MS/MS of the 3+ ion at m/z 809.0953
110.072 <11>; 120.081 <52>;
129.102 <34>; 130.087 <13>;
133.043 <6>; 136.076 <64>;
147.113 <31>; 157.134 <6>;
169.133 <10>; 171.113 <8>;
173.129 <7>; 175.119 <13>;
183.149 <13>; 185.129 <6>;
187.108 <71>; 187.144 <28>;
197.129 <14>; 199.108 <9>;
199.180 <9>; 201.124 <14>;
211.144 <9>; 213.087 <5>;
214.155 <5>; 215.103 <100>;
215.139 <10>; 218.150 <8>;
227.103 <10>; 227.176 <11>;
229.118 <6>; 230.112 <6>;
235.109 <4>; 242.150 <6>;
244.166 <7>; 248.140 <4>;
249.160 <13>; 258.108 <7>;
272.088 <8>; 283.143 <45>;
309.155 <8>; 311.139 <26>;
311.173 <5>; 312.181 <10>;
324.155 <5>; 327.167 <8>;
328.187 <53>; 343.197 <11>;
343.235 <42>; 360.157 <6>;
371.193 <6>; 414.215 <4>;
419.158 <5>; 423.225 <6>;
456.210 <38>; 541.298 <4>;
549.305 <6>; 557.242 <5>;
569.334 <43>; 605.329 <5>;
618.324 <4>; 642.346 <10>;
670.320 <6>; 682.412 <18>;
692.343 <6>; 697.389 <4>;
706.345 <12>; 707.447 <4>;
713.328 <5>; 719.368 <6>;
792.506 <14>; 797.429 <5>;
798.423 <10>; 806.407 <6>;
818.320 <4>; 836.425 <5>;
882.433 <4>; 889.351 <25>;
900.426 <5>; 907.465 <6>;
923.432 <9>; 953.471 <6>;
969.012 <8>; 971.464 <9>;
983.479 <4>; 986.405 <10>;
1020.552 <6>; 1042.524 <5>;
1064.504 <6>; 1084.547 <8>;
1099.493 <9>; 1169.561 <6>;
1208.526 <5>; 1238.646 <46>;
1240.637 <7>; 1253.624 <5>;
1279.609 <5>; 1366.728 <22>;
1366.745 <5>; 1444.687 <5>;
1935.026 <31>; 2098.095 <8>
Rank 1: DVLYPTQEIKPVNMDIPEPVK - almost certain, 99%
Mods: none; Calculated monoisotopic mass: 2424.2610 Da; Precursor error: +1.2 ppm; Matched intensity: 58%; Backbone bonds with an ion: 10 of 20; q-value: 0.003; Termini: one end was not made by the enzyme; Stretches of unproven order: D1-V2, P5-I9, P11-V12, N13-D15, P17-E18, P19-V20
Annotation:
215.103: b2
187.108: a2
136.076: Imm-Y
328.187: b3
1238.646: y11
569.334: y5
343.235: y3
456.210: internal PTQE
129.102: y1-H2O
147.113: y1
1935.026: y17
1366.728: b12-NH3
682.412: y6
201.124: internal DI-CO
197.129: internal PV
183.149: internal IP-CO
130.087: y1-NH3
169.133: internal PV-CO
227.103: internal PE
199.108: internal PT
211.144: internal IP
171.113: internal PT-CO
327.167: internal PTQ
309.155: internal PTQ-H2O
2098.095: y18
258.108: internal QE
670.320: internal PVNMDI
423.225: internal PEPV
806.407: b14-NH3 2+
360.157: internal MDI
230.112: internal TQ
371.193: internal QEI
229.118: internal DI
324.155: internal PEP
1366.745: y12
557.242: internal PVNMD
311.173: internal PVN
1042.524: y9
697.389: internal PTQEIK

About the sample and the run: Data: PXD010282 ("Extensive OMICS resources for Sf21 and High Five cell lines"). Organisms in this study: Spodoptera frugiperda and Trichoplusia ni. Sample conditions: strain: Sf21; material: cells; extract: tryptic peptides, high pH reversed-phase prefractionated; method: MaxQuant Andromeda peak list, HCD FTMS. The peptides come from proteins digested with trypsin. The software merged each recognised isotope cluster into one peak at charge 1.